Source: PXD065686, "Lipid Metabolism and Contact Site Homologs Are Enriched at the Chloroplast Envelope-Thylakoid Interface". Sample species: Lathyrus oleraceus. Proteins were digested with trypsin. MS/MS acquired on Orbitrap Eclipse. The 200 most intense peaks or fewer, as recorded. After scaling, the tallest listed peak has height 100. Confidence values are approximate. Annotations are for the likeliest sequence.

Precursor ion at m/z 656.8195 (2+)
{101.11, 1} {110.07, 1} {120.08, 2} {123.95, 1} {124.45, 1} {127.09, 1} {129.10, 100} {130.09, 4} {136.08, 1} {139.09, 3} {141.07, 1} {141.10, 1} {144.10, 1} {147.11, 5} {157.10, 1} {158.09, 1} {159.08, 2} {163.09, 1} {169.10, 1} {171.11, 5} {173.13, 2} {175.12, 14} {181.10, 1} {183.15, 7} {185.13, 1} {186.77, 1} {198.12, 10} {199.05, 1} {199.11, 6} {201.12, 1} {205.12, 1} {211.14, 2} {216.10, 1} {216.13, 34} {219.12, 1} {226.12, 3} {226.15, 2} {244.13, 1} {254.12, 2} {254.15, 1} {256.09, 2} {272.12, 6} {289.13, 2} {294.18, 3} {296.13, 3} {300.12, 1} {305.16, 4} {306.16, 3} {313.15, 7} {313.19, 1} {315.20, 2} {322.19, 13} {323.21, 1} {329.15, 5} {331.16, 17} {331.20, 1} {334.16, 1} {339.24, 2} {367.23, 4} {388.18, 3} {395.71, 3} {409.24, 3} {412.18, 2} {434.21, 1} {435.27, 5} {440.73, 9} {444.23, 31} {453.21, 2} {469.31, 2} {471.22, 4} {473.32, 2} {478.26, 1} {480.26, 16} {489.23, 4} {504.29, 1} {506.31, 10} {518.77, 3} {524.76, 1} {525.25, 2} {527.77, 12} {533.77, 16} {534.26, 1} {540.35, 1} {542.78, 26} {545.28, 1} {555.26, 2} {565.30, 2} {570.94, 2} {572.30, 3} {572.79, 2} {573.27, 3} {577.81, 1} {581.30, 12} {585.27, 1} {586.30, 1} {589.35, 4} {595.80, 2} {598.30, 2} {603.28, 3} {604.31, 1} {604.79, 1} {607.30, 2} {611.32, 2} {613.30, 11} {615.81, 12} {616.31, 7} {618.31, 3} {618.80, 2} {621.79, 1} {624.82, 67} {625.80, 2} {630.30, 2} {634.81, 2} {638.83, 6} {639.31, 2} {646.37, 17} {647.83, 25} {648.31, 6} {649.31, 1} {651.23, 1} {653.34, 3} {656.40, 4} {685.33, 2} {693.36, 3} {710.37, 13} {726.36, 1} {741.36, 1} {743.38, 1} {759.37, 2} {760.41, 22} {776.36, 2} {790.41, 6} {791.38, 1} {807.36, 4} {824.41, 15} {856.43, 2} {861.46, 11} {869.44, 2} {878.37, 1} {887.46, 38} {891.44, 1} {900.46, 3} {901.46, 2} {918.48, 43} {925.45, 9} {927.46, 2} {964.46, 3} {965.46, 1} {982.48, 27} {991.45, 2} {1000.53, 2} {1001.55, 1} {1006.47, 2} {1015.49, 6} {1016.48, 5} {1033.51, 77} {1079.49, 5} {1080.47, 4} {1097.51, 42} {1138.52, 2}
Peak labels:
K immonium: 101.11
F immonium: 120.08
y1-NH3: 158.09
y1: 175.12
b2-H2O: 198.12
b2-NH3: 199.11
b2: 216.13
y2-NH3: 305.16
b3-H2O: 313.15
y2: 322.19
b3: 331.16
b4: 388.18
y3: 435.27
b5-H2O: 471.22
b5: 489.23
y4: 506.31
y11-CH4SO++: 581.30
b6-H2O: 585.27
y5-CH4SO: 589.35
b6: 603.28
y11-NH3++: 604.79
y11++: 613.30
precursor-CH4SO++: 624.82
y6-CH4SO: 646.37
precursor-NH3++: 648.31
y5: 653.34
y6: 710.37
y7-CH4SO: 760.41
y7: 824.41
y8-CH4SO: 861.46
b9: 878.37
y9-CH4SO: 918.48
y8: 925.45
b10-CH4SO: 927.46
y9-H2O: 964.46
y9-H2O isotope: 965.46
y9: 982.48
b10: 991.45
y10-CH4SO: 1033.51
y10-H2O: 1079.49
y10-NH3: 1080.47
y10: 1097.51
b11: 1138.52
Putative peptide: SKDGTNGM(+15.99)AIFR
Est. probability: 0.99
Chemical formula: C54H89N17O19S; Calculated mass: 1311.6241 Da; Share of listed intensity explained: 51%; Bond coverage: 11 of 11; Protein match: Photosystem II reaction center Psb28 protein (KIW84_061754, A0A9D5A4L6); Organism: Pisum sativum; Neutral mass: 1311.624 Da; Residues the ladder does not order: none